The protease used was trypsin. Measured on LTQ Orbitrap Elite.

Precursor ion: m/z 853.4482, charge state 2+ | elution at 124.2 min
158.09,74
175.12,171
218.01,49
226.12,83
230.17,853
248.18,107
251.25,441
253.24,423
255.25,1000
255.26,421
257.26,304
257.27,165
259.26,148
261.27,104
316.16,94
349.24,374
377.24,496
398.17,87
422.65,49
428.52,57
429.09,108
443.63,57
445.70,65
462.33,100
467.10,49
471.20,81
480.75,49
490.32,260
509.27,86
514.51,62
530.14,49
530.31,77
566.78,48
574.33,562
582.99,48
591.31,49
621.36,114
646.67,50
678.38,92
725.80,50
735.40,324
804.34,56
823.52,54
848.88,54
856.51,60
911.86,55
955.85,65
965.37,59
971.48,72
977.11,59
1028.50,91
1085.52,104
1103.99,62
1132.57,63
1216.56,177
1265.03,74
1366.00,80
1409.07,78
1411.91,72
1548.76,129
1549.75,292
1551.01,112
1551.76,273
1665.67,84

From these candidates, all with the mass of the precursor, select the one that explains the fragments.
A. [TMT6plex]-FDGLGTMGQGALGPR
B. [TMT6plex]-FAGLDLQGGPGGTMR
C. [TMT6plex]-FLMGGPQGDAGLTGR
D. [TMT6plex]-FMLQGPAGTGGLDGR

The answer is C. How many b and y ions does each candidate match? 2 for A, 2 for B, 12 for C and 4 for D.

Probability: 0.99
Peak identities:
- 175.12: y1
- 574.33: y6
- 971.48: y10
- 1028.50: y11
- 1085.52: y12
- 1216.56: y13
- 377.24: b1
- 490.32: b2
- 621.36: b3
- 678.38: b4
- 735.40: b5
- 1132.57: b9
- 158.09: y1-NH3
- 316.16: y3-NH3
- 349.24: a1
- 462.33: a2
- 398.17: PQGD internal
- 230.17: cleaved tag